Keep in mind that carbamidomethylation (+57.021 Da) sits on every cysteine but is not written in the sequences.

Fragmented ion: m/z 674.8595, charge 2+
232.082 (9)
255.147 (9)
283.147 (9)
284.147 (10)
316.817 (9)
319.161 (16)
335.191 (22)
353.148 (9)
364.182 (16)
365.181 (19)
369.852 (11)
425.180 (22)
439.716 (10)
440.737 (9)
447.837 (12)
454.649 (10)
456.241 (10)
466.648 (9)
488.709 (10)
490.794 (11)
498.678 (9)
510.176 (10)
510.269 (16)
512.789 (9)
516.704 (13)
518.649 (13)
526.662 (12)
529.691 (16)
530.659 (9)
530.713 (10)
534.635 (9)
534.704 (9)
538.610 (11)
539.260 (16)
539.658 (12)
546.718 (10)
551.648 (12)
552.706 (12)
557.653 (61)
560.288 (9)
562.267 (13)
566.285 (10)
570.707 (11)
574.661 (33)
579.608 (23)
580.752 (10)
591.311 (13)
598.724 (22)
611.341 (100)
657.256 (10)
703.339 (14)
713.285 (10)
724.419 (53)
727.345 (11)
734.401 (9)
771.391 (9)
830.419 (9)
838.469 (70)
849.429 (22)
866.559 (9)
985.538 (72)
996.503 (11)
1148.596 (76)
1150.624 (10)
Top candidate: SLYFNIYLSTK, very high
Mods: none; Elemental formula: C65H97N13O18; Share of listed intensity explained: 39%; Protein match: Lymphocyte antigen 96 (LY96, C4T7Z1); Species: Bos taurus; Order not shown by the fragments: S1-L2, Y7-L8, S9-K11
Peak annotations: y3 335.191, y5 611.341, y6 724.419, y7 838.469, y8 985.538, y9 1148.596, b3 364.182, y9-NH3++ 566.285, b8-H2O 996.503, int(YFN) 425.180

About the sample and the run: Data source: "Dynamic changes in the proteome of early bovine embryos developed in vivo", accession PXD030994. Taxon: Bos taurus. Sample details: strain: Holstein (donor dams); material: pooled embryos; setting: developed in vivo; time: blastocyst. Proteins were subjected to digestion with trypsin. Acquisition was done on timsTOF Pro.